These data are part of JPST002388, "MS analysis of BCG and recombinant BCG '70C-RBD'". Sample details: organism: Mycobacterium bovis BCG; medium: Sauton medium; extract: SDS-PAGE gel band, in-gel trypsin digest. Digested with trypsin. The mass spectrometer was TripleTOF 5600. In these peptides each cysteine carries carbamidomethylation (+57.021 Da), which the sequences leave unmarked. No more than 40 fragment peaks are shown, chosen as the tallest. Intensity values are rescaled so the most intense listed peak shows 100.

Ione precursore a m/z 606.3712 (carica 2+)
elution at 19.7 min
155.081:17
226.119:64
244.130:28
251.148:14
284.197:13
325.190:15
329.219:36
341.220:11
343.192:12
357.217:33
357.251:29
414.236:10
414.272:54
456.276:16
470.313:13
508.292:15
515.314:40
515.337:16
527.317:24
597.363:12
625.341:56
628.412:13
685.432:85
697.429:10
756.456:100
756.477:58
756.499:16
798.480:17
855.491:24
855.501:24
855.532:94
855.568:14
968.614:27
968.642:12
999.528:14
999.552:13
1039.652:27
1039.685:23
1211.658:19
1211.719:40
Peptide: ATAIVAGITGPLK - 99%
PTMs: none
Chemical formula: C55H98N14O16
Error: -0.6 ppm
Explained intensity: 67%
Precursor neutral mass: 1210.728 Da
Fragment assignments: 155.081 is b(2)-H2O | 226.119 is b(3)-H2O | 244.130 is b(3) | 284.197 is internal-AIV | 329.219 is a(4) | 341.220 is internal-IVAG | 357.217 is b(4) | 357.251 is y(3) | 414.272 is y(4) | 456.276 is b(5) | 515.314 is y(5) | 527.317 is b(6) | 597.363 is precursor-H2O++ | 628.412 is y(6) | 685.432 is y(7) | 697.429 is b(8) | 756.456 is y(8) | 798.480 is b(9) | 855.491 is b(10) | 855.532 is y(9) | 968.614 is y(10) | 1039.652 is y(11)